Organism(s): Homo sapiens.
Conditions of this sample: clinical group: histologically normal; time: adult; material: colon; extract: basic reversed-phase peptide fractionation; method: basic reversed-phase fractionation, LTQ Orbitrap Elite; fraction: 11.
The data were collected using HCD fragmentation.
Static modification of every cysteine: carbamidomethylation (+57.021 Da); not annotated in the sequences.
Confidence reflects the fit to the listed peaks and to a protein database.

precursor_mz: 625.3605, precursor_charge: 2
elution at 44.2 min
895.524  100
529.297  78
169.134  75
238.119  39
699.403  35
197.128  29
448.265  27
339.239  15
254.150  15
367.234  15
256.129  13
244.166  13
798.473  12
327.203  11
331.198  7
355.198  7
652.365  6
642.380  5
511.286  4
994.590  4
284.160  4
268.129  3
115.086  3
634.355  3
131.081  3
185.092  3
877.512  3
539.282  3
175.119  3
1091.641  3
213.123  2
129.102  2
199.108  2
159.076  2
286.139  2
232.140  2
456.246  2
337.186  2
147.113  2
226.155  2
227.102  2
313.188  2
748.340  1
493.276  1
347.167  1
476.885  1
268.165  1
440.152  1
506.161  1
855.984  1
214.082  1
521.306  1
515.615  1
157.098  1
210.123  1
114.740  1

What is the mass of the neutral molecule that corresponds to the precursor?
The m/z less the proton mass (1.00728), all multiplied by 2, is 1248.706 Da.

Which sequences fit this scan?
ASPVPVGIPTSPK
Match probability: 0.99

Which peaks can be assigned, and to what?
129.102 → y(1)-H2O
131.081 → a(2)
147.113 → y(1)
157.098 → internal VG
159.076 → b(2)
169.134 → internal PV-CO
185.092 → internal SP
197.128 → internal PV
199.108 → internal PT
226.155 → y(2)-H2O
238.119 → b(3)-H2O
244.166 → y(2)
254.150 → internal PVG
256.129 → b(3)
268.129 → internal PTS-H2O
268.165 → internal GIP
284.160 → internal SPV
286.139 → internal PTS
313.188 → y(3)-H2O
327.203 → a(4)
331.198 → y(3)
337.186 → b(4)-H2O
355.198 → b(4)
367.234 → internal PVGI
448.265 → y(9)++
511.286 → y(5)-H2O
529.297 → y(5)
642.380 → y(6)
699.403 → y(7)
798.473 → y(8)
877.512 → y(9)-H2O
895.524 → y(9)
994.590 → y(10)
1091.641 → y(11)

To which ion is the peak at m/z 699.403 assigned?
Ion y(7) is the peak at m/z 699.403: the last 7 residues (GIPTSPK), charge 1+.